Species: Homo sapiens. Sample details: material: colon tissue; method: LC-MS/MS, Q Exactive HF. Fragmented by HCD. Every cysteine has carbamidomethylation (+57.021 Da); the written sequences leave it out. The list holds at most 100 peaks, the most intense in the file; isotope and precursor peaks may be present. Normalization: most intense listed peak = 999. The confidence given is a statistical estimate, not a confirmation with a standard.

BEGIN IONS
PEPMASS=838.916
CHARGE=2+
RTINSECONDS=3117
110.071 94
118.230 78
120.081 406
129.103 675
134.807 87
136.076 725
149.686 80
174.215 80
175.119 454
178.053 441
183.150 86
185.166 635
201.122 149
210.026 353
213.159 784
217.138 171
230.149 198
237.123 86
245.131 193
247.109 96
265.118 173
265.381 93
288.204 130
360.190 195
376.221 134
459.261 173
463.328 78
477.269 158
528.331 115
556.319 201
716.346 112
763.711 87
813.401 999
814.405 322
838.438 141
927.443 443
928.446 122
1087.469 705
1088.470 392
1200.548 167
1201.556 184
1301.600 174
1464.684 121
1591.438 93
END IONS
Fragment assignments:
| m/z | ion |
|---|---|
| 136.076 | immonium Y |
| 175.119 | y1 |
| 185.166 | a2 |
| 213.159 | b2 |
| 237.123 | internal-YT-CO |
| 247.109 | internal-YT-H2O |
| 265.118 | internal-YT |
| 376.221 | b3 |
| 459.261 | b4-H2O |
| 477.269 | b4 |
| 556.319 | y5 |
| 716.346 | y6 |
| 813.401 | y7 |
| 814.405 | y7 iso1 |
| 927.443 | y8 |
| 928.446 | y8 iso1 |
| 1087.469 | y9 |
| 1088.470 | y9 iso1 |
| 1200.548 | y10 |
| 1201.556 | y10 iso1 |
| 1301.600 | y11 |
| 1464.684 | y12 |
Likeliest peptide: VLYTICNPCGPVQR - confident, 99%
PTMs: only the fixed ones
Chemical formula: C72H117N21O21S2
Calculated mass: 1675.8174 Da
Intensity explained: 65%
Taxon: Homo sapiens
Neutral mass: 1675.817 Da
Residues the ladder does not order: V1-L2, G10-Q13